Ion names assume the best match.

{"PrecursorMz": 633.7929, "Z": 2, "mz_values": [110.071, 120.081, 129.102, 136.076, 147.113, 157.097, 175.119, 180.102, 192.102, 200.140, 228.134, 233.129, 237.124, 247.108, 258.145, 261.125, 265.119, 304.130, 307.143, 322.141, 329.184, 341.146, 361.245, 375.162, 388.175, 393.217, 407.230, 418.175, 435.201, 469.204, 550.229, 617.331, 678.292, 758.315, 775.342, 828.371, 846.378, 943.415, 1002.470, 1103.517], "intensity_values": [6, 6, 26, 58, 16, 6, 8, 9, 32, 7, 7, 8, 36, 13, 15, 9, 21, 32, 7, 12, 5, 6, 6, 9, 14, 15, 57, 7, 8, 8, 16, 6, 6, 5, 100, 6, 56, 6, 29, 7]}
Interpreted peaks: {"129.102": "y1-H2O", "136.076": "Y immonium", "147.113": "y1", "157.097": "int(GV)", "228.134": "int(GVA)", "237.124": "a2", "247.108": "b2-H2O", "258.145": "int(TGV)", "265.119": "b2", "304.130": "b3-H2O", "307.143": "y2", "322.141": "b3", "329.184": "int(TGVA)", "341.146": "int(PQD)", "388.175": "y6++", "418.175": "y3-NH3", "435.201": "y3", "469.204": "int(PQDQ)", "550.229": "y4", "678.292": "y5", "758.315": "y6-NH3", "775.342": "y6", "828.371": "y7-H2O", "846.378": "y7", "943.415": "b9-NH3", "1002.470": "y9", "1103.517": "y10"}
Proposed peptides:
#1 YTGVAPQDQC(cam)K (confidence 0.99)
Chemical formula: C53H83N15O19S; Calculated mass: 1265.5710 Da; Precursor error: +0.2 ppm; Bond coverage: 10 of 10; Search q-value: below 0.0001; Source protein: A disintegrin and metalloproteinase with thrombospondin motifs 4 (ADAMTS4, O75173); Protein positions: 610-620; Taxon: Homo sapiens; Order taken from the database: none

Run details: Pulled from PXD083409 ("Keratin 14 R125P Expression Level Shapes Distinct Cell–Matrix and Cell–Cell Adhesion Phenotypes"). The sample under study is from Homo sapiens. Conditions of this sample: material: integrin adhesion complexes from keratinocytes; time: 72 h culture; extract: DTBP-crosslinked integrin adhesion complex isolation, in-gel trypsin digestion. Digest: trypsin. Instrument: Q Exactive HF.